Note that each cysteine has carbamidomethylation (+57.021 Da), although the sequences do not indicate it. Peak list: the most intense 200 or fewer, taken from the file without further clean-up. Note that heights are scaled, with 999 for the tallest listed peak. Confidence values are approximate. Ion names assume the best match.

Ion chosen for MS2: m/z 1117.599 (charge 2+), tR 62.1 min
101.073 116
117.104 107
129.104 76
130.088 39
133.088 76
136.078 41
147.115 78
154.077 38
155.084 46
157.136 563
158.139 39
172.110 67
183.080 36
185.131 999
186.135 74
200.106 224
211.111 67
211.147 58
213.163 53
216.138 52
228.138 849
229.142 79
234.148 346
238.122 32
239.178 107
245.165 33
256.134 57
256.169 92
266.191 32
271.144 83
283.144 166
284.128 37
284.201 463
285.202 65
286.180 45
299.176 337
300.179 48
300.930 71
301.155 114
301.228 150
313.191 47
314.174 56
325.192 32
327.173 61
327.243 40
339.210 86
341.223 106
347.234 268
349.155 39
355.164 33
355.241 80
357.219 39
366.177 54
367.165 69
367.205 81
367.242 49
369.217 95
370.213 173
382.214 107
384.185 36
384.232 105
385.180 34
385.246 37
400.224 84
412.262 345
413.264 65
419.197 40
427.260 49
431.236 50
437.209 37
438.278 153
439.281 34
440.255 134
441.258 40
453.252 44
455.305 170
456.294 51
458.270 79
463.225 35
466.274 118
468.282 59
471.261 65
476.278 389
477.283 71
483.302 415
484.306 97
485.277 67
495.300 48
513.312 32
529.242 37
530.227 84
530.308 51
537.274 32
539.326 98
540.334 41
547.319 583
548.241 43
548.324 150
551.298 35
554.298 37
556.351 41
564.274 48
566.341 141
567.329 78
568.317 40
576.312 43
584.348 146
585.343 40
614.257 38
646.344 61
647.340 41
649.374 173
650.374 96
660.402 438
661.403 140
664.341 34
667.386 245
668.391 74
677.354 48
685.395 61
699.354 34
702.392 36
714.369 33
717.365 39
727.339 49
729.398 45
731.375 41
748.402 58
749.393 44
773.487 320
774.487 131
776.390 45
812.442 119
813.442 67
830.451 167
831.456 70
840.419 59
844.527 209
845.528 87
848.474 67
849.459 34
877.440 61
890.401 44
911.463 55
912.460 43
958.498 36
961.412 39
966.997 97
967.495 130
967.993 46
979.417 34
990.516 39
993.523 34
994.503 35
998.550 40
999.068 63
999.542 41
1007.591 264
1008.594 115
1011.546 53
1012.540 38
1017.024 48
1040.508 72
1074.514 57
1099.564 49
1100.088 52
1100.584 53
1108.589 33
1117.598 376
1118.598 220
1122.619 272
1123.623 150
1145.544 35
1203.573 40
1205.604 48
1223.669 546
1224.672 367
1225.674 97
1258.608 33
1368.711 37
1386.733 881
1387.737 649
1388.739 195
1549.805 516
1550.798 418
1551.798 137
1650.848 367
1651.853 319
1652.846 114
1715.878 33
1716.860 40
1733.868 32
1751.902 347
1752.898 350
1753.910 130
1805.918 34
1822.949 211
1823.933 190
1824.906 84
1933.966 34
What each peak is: 147.115 y1 +K, 234.148 y2 +S, 347.234 y3 +I, 476.278 y4 +E, 547.319 y5 +A, 660.402 y6 +L, 773.487 y7 +L, 844.527 y8 +A, 1007.591 y9 +Y, 1122.619 y10 +D, 1223.669 y11 +T, 1386.733 y12 +Y, 1549.805 y13 +Y, 1650.848 y14 +T, 1751.902 y15 +T, 1822.949 y16 +A, 185.131 b2 +AI, 284.201 b3 +V, 412.262 b4 +Q, 483.302 b5 +A, 584.348 b6 +T, 685.395 b7 +T, 129.104 y1-H2O, 130.088 y1-NH3, 216.138 y2-H2O, 458.270 y4-H2O, 1805.918 y16-NH3, 1933.966 y17-NH3, 966.997 y17-H2O++, 967.495 y17-NH3++, 1017.024 y18-NH3++, 266.191 b3-H2O, 466.274 b5-NH3, 566.341 b6-H2O, 667.386 b7-H2O, 830.451 b8-H2O, 993.523 b9-H2O, 994.503 b9-NH3, 157.136 a2, 455.305 a5, 556.351 a6, 1108.589 precursor-H2O++, 1117.598 precursor++, 172.110 QA-CO internal, 200.106 QA internal, 213.163 IV internal, 228.138 VQ internal, 283.144 QAT-H2O internal, 299.176 VQA internal, 301.155 QAT internal, 314.174 LAE internal, 341.223 IVQ internal, 400.224 VQAT internal, 427.260 LLAE internal, 437.209 ATTY internal, 463.225 DYAL internal, 101.073 immonium Q, 136.078 immonium Y, 158.139 a2 M+1, 186.135 b2 M+1, 229.142 VQ internal M+1, 285.202 b3 M+1, 300.179 VQA internal M+1, 413.264 b4 M+1, 477.283 y4 M+1, 484.306 b5 M+1, 548.324 y5 M+1, 661.403 y6 M+1, 668.391 b7-H2O M+1, 774.487 y7 M+1, 831.456 b8-H2O M+1, 845.528 y8 M+1, 967.993 y17-NH3++ M+1, 1008.594 y9 M+1, 1123.623 y10 M+1, 1224.672 y11 M+1, 1225.674 y11 M+2, 1387.737 y12 M+1, 1388.739 y12 M+2, 1550.798 y13 M+1, 1551.798 y13 M+2, 1651.853 y14 M+1, 1652.846 y14 M+2, 1752.898 y15 M+1, 1753.910 y15 M+2
Top hit: AIVQATTYYTDYALLAEISK
Assignment confidence: 0.99
Modified residues: none | Formula: C103H160N22O33 | Calculated mass: 2233.1518 Da | Protein: Pyridoxal 5'-phosphate synthase subunit PdxS (pdxS, A0A1D2KR74) | Location: 251-270 | Species: Brochothrix thermosphacta

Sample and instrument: Experimental condition: material: bacterial cells; medium: meat simulation medium; time: exponential growth phase. Peptides were generated by digestion with trypsin. MS instrument: Q Exactive HF-X | fragmentation: HCD.